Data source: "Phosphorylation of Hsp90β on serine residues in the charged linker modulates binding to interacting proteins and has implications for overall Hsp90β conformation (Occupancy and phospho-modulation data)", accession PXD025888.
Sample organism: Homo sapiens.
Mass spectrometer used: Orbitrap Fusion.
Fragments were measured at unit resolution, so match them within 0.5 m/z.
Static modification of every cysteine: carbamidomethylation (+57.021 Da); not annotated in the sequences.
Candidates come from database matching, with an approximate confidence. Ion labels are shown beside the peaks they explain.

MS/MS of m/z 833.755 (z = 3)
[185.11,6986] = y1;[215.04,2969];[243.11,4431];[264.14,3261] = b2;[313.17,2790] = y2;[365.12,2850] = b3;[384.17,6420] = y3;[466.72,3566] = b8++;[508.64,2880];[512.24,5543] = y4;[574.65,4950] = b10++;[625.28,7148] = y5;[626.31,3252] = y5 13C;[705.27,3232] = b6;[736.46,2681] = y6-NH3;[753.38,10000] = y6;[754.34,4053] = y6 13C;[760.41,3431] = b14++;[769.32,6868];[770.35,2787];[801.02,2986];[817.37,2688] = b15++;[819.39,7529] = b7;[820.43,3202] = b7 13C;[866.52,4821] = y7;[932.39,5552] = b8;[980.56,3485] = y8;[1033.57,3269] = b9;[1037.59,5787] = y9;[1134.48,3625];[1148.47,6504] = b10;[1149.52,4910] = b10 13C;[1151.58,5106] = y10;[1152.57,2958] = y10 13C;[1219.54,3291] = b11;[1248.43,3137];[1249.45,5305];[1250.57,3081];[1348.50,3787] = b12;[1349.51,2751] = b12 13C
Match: R(+10)PTPQDNLTDAENGNIQLQAQR(+10) (almost certain, 99%)
Modifications: a heavy SILAC label on R1 and a heavy SILAC label on R22; Formula: C89[13C]12H167N27[15N]8O38; Calculated mass: 2498.2377 Da; Bonds covered: 18 of 21; Source protein: E3 ubiquitin-protein ligase NEDD4 (NEDD4, P46934); Protein positions: 640-661; Measured neutral mass: 2498.243 Da; Stretches of unproven order: R1-P2, P4-D6